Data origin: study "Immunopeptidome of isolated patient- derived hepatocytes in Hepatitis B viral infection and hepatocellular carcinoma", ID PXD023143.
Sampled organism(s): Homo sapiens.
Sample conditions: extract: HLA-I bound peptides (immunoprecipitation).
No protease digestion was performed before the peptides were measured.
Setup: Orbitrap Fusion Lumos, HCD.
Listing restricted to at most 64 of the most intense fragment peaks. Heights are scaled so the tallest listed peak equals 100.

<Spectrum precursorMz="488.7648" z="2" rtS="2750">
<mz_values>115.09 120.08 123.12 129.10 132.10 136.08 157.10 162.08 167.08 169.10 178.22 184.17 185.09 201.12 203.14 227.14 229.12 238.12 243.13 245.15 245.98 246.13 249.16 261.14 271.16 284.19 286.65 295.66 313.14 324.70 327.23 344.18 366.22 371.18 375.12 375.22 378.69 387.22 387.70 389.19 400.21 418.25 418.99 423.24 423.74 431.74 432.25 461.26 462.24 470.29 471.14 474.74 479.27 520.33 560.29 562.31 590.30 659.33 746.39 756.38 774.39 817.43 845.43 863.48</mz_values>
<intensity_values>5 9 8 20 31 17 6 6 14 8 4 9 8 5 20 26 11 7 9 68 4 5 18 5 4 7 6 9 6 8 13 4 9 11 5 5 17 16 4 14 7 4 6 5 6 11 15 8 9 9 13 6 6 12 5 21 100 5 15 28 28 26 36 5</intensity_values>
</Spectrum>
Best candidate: ARFSQPSAL
Estimated probability: 98%
Mods: none; Theoretical neutral mass: 975.5138 Da; Matched intensity: 45%; Cleavages seen: 5 of 8; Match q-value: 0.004; From protein: GDNF-inducible zinc finger protein 1 (GZF1, Q9H116); Residues: 442-450; Organism: Homo sapiens; Measured neutral mass: 975.515 Da; Residues the ladder does not order: A1-S4
Ion assignments:
y1: 132.10
y2: 203.14
y4: 387.22
b4: 462.24
b5: 590.30
b5 2+: 295.66
b6 2+: 344.18
b7: 774.39
b7 2+: 387.70
b8: 845.43
b5-H2O 2+: 286.65
b7-H2O: 756.38
b7-H2O 2+: 378.69
a5: 562.31
a7: 746.39
a8: 817.43
Imm-F: 120.08